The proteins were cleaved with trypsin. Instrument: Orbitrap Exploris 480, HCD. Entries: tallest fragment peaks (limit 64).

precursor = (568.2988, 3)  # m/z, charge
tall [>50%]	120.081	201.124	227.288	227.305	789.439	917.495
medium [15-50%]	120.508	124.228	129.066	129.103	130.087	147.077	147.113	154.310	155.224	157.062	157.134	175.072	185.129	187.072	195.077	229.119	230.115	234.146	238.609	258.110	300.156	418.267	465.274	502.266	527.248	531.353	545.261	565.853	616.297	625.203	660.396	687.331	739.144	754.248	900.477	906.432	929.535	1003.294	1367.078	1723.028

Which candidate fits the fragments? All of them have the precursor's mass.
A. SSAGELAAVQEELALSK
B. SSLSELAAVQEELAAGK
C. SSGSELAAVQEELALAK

A - SSAGELAAVQEELALSK. The b and y ion matches total 11 for A, 2 for B and 2 for C.

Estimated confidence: 99%
Fragment ions: int AG at 129.066, y1-H2O at 129.103, y1-NH3 at 130.087, a2 at 147.077, y1 at 147.113, b2-H2O at 157.062, int LA-CO at 157.134, b2 at 175.072, int LA at 185.129, int GE at 187.072, y4-NH3 2+ at 201.124, int QE-CO at 230.115, y2 at 234.146, int QE at 258.110, int GEL at 300.156, y4 at 418.267, b6-H2O at 527.248, y5 at 531.353, b6 at 545.261, b7 at 616.297, y6 at 660.396, b8 at 687.331, y7 at 789.439, y8-NH3 at 900.477, y8 at 917.495